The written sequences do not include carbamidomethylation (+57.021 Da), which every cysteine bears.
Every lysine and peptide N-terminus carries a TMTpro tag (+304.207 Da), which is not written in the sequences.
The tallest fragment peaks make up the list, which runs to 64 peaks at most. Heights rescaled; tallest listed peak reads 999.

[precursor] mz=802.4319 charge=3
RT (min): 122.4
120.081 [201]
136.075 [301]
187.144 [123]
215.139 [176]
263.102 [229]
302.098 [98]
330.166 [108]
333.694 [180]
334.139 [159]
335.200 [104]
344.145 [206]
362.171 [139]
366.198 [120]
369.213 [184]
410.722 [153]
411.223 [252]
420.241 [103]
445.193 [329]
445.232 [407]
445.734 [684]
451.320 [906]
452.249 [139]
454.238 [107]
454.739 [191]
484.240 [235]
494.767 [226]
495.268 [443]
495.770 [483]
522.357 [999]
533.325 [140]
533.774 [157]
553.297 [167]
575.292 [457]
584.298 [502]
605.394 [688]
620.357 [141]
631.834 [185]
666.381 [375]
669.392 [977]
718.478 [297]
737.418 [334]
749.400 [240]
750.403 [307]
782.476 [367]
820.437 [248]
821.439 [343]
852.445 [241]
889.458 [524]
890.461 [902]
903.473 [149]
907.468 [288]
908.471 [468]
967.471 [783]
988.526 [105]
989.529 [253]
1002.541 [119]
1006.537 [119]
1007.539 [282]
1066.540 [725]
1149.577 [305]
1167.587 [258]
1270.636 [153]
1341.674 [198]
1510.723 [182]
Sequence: M[+15.9949]TLADDVTLDDLIM[+15.9949]AK
Conf.: secure, 99%
Monoisotopic mass: 2404.2726 Da | Explained intensity: 44% | Bond coverage: 13 of 15 | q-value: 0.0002 | Source protein: 26S proteasome regulatory subunit 4 (PSMC1, P62191) | Residues: 372-387 | Observed mass: 2404.274 Da | Stretches of unproven order: L9-D11
Ion assignments:
120.081 [201] ?
136.075 [301] ?
187.144 [123] ?
215.139 [176] ?
263.102 [229] ?
302.098 [98] ADD internal
330.166 [108] TLD internal
333.694 [180] ?
334.139 [159] ?
335.200 [104] y3++
344.145 [206] LDD internal
362.171 [139] ?
366.198 [120] ?
369.213 [184] ?
410.722 [153] ?
411.223 [252] ?
420.241 [103] ?
445.193 [329] TLDD internal
445.232 [407] ?
445.734 [684] ?
451.320 [906] y1+
452.249 [139] b1+
454.238 [107] ?
454.739 [191] ?
484.240 [235] ?
494.767 [226] ?
495.268 [443] ?
495.770 [483] ?
522.357 [999] y2+
533.325 [140] ?
533.774 [157] ?
553.297 [167] b2+
575.292 [457] ?
584.298 [502] ?
605.394 [688] y3-CH4SO+
620.357 [141] ?
631.834 [185] ?
666.381 [375] b3+
669.392 [977] y3+
718.478 [297] y4-CH4SO+
737.418 [334] b4+
749.400 [240] ?
750.403 [307] ?
782.476 [367] y4+
820.437 [248] ?
821.439 [343] ?
852.445 [241] b5+
889.458 [524] ?
890.461 [902] ?
903.473 [149] b6-CH4SO+
907.468 [288] ?
908.471 [468] ?
967.471 [783] b6+
988.526 [105] ?
989.529 [253] ?
1002.541 [119] b7-CH4SO+
1006.537 [119] ?
1007.539 [282] ?
1066.540 [725] b7+
1149.577 [305] b8-H2O+
1167.587 [258] b8+
1270.636 [153] ?
1341.674 [198] ?
1510.723 [182] b11+

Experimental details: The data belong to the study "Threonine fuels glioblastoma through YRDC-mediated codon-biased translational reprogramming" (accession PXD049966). Species sampled: Homo sapiens. Experimental condition: strain: GSC456; material: glioblastoma stem cells; health: glioblastoma; fraction: 04. The digest was prepared with trypsin. Which instrument and fragmentation? Orbitrap Fusion Lumos and HCD.